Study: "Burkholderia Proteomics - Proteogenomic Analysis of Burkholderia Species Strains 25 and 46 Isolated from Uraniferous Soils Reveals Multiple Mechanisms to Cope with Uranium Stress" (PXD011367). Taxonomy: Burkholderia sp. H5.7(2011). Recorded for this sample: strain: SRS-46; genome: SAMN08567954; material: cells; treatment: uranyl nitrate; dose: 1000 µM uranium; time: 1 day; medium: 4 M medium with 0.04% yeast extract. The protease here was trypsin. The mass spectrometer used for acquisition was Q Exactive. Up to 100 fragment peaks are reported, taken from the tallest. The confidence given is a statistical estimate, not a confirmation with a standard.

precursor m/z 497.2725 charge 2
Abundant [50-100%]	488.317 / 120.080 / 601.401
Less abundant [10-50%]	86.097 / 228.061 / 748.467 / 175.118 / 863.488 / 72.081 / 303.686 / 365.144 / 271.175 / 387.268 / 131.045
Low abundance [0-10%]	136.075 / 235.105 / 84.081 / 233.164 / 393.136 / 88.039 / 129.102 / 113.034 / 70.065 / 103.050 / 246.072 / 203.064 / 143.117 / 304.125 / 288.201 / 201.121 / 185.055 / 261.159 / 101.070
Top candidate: [Carbamyl]-SDFITVLR [high]
Molecular formula: C44H72N12O14
Calculated mass: 992.5291 Da
Cleavages seen: 7 of 7
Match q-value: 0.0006
Observed mass: 992.530 Da
Order taken from the database: none
Marked peaks: immonium V (72.081), immonium L/I (86.097), immonium D (88.039), a1 (103.050), immonium F (120.080), b1 (131.045), y1 (175.118), int TV (201.121), b2-H2O (228.061), int FI-CO (233.164), b2 (246.072), int FI (261.159), y2-NH3 (271.175), y2 (288.201), a3 (365.144), y3 (387.268), b3 (393.136), y4 (488.317), y5 (601.401), y6 (748.467), y7 (863.488)